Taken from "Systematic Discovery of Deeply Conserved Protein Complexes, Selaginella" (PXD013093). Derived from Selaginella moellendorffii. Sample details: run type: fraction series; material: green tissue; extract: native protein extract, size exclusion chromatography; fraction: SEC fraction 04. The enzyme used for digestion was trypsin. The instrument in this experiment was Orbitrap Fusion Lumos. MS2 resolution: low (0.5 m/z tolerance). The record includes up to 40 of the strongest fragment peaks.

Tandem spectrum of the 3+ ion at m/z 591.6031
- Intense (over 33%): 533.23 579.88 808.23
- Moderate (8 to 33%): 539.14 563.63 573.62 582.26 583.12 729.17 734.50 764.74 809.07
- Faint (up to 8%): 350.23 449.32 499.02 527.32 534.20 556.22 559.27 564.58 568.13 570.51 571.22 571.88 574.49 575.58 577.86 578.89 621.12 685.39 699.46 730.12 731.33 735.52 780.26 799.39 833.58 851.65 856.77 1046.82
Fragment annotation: 533.23 (b(6)), 539.14 (y(14) 3+), 563.63 (y(9) 2+), 729.17 (y(12) 2+), 764.74 (y(13) 2+), 808.23 (y(14) 2+), 851.65 (y(15) 2+)
Candidate sequences:
* ASSASEDIHQNVEEEK (prob. 99%)
Calculated monoisotopic mass: 1771.7861 Da
Precursor error: +0.8 ppm
Intensity explained: 47%
Protein match: Uncharacterized protein (SELMODRAFT_446268, D8SPZ7)
Protein's organism: Selaginella moellendorffii
Precursor neutral mass: 1771.787 Da
Order not shown by the fragments: S5-E6, I8-K16